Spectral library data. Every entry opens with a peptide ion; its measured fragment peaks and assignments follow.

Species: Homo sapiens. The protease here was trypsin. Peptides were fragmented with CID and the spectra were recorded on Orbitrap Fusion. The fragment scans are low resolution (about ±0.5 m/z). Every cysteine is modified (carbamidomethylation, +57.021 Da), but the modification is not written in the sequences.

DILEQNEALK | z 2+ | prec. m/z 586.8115
147.1 5% (y1)
199.2 7%
201.2 67% (a2)
202.2 8%
215.2 6%
223.2 8%
226.1 10%
227.2 6%
229.2 41% (b2)
230.1 8%
243.2 9% (y2-NH3)
244.1 3%
251.1 2%
260.2 5% (y2)
296.2 3%
297.1 2%
331.2 4% (y3)
332.3 2%
342.2 13% (b3)
343.1 6%
371.3 3%
372.2 2%
384.2 2%
402.3 3%
407.4 2%
408.8 2%
416.5 3%
426.1 2%
442.2 2%
455.1 3%
460.3 4% (y4)
464.1 9%
465.0 8%
465.8 2%
471.4 5% (b4)
473.1 55% (y8(2+))
474.4 74%
483.3 3%
486.4 2%
487.3 2%
489.7 8%
511.3 2%
520.8 2%
529.7 2%
530.4 5%
534.5 5%
538.2 2%
555.2 2%
569.4 4%
574.3 17% (y5)
575.3 8% (y5 M+1)
578.6 9% (prec-NH3(2+))
600.1 49%
601.0 14%
668.4 2%
684.5 4% (y6-H2O)
685.4 13% (y6-NH3 or a6)
686.4 7%
702.4 53% (y6)
703.4 34%
704.4 7%
722.4 31%
723.4 11%
771.5 4%
772.5 2%
781.4 2%
795.4 4%
796.5 5%
797.4 2%
798.5 4%
799.5 2%
813.5 10% (y7-H2O)
814.5 9%
815.4 3%
831.5 95% (y7)
832.5 77%
833.5 15%
834.3 2%
842.5 3% (b7)
858.5 7%
859.5 4%
866.5 2%
878.5 4%
897.6 2%
908.5 2%
909.5 2%
911.6 2%
913.5 2% (b8)
914.5 3%
923.5 23%
924.5 8%
927.6 5%
928.5 4%
944.6 99% (y8)
945.5 100%
946.5 22%
947.5 33%
948.5 9%
1027.6 2%
1068.6 4%
Match probability: 99%

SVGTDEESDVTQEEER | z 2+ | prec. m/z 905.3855
159.1 10% (a2)
175.0 15% (y1)
187.1 12% (b2)
218.1 11%
290.0 7%
299.1 21%
374.4 8%
381.2 12%
411.2 8%
415.2 8% (y3-H2O)
429.7 11%
442.2 12% (b5-H2O)
444.0 8%
451.4 9%
481.3 10%
514.2 9%
515.0 8%
532.2 12%
534.5 8%
555.1 10%
562.3 12% (y4)
566.0 16%
571.1 10%
641.4 12%
644.3 16%
660.8 17%
662.2 21%
672.4 10% (y5-H2O)
676.4 8%
683.6 29%
690.2 31% (y5)
691.3 9% (y5 M+1)
692.3 8%
693.9 12%
699.4 22%
700.3 7%
709.3 17%
710.6 35%
716.4 24%
718.3 10% (b7)
744.9 14%
747.3 19%
749.7 14%
750.6 10%
757.2 15%
758.6 47%
763.5 12%
767.0 14%
771.3 10%
774.1 7%
791.4 56% (y6)
792.4 27% (y6 M+1)
793.6 14%
794.5 15%
797.7 15%
798.7 8%
803.2 20%
805.2 17%
808.9 25%
812.5 38% (y14(2+))
820.3 12%
821.9 100%
826.2 12%
828.1 11%
834.9 21%
836.3 10%
842.3 10%
849.9 9%
852.4 18%
888.4 24%
890.5 74% (y7)
897.2 23%
897.9 20%
922.3 19%
937.7 11%
945.3 12%
949.5 9%
965.1 11%
1005.5 60% (y8)
1006.5 22% (y8 M+1)
1010.7 12%
1032.5 9%
1050.5 18%
1074.5 19% (y9-H2O)
1085.6 11%
1092.7 46% (y9)
1093.6 60%
1094.5 12%
1095.6 7%
1102.5 10% (b11-H2O)
1150.7 17%
1178.2 11%
1179.6 10%
1201.6 7%
1221.5 52% (y10)
1222.5 40% (y10 M+1)
1223.6 13%
1224.7 8%
1280.7 25%
1350.6 11% (y11)
Match probability: 99%

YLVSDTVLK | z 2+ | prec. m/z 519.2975
129.1 2% (y1-H2O)
136.1 18%
137.0 2%
147.1 3% (y1)
149.0 4%
167.1 2%
185.1 2%
199.2 2%
213.1 2%
221.1 3%
227.1 2%
234.1 1%
249.2 48% (a2)
250.2 11%
260.2 7% (y2)
261.2 2%
277.2 27% (b2)
278.2 7%
281.1 17%
282.0 5%
298.2 2%
299.0 25%
300.0 8%
339.2 2%
341.0 3%
341.9 1%
345.0 3%
359.0 6%
359.9 2%
376.2 3% (b3)
385.2 2%
397.4 2%
403.2 3%
415.1 15%
416.0 9%
438.1 2%
460.3 4% (y4)
461.5 2%
462.4 2%
464.8 4%
466.2 2%
467.0 2%
484.3 2%
486.5 2%
488.4 2%
491.0 2%
498.5 2%
499.3 2%
502.3 3%
503.1 4%
504.2 4%
511.2 4%
516.2 2%
533.0 3%
549.3 2%
561.3 1%
570.3 2%
575.4 3% (y5)
576.5 2%
578.3 2% (b5)
579.5 2%
596.5 2%
597.3 2%
605.2 2%
615.3 3%
619.5 5%
627.4 6%
628.3 3%
632.1 2%
638.2 7%
639.0 3%
645.4 2%
648.8 2%
650.7 2%
654.1 12%
654.9 3%
662.4 32% (y6)
663.4 21%
664.3 4%
693.2 1%
694.1 2%
723.3 2%
743.3 2%
744.5 2%
759.1 5%
760.2 3%
761.5 100% (y7)
762.4 73%
763.4 17%
785.1 7%
799.6 2%
804.7 2%
825.4 3%
826.6 4%
827.6 3%
874.5 16% (y8)
875.5 15%
876.5 3%
879.6 2%
980.5 3%
Match probability: 99%